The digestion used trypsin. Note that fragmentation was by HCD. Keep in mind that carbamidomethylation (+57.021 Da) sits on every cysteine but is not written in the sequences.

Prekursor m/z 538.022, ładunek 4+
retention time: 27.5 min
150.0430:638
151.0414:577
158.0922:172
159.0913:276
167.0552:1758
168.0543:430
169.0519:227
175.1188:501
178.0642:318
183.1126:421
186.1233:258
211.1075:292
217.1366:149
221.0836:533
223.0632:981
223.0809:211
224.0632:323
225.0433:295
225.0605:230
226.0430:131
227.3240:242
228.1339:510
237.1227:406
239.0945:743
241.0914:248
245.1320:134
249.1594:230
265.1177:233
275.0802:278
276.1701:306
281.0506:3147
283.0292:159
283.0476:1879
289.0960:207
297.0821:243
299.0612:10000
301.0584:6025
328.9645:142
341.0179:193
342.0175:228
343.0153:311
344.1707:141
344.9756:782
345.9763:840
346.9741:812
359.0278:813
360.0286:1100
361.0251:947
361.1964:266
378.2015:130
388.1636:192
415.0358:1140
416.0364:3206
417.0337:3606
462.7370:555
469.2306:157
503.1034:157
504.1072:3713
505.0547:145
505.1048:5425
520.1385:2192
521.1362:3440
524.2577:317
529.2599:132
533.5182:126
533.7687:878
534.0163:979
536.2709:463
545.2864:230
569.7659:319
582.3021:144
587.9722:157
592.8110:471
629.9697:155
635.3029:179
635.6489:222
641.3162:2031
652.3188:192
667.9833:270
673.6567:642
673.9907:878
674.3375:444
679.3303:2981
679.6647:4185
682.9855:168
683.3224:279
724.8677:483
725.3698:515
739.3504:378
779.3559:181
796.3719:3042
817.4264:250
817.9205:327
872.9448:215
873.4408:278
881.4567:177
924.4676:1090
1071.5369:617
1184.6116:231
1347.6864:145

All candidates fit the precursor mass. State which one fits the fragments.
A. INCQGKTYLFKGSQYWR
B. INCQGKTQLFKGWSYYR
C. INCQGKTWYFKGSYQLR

A.

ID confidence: almost certain
Ions assigned:
- 175.1188: y(1)
- 361.1964: y(2)
- 524.2577: y(3)
- 652.3188: y(4)
- 739.3504: y(5)
- 796.3719: y(6)
- 924.4676: y(7)
- 462.7370: y(7)^2
- 1071.5369: y(8)
- 536.2709: y(8)^2
- 1184.6116: y(9)
- 592.8110: y(9)^2
- 1347.6864: y(10)
- 674.3375: y(10)^2
- 724.8677: y(11)^2
- 817.4264: y(13)^2
- 545.2864: y(13)^3
- 881.4567: y(14)^2
- 587.9722: y(14)^3
- 641.3162: y(15)^3
- 679.3303: y(16)^3
- 228.1339: b(2)
- 388.1636: b(3)
- 158.0922: y(1)-NH3
- 344.1707: y(2)-NH3
- 872.9448: y(14)-NH3^2
- 211.1075: b(2)-NH3
- 683.3224: b(6)-H2O
- 533.5182: prec-H2O^4
- 533.7687: prec-NH3^4
- 378.2015: internal-TYL
- 159.0913: W immonium
- 534.0163: prec-NH3^4 isotope
- 679.6647: y(16)^3 isotope
- 725.3698: y(11)^2 isotope
- 873.4408: y(14)-NH3^2 isotope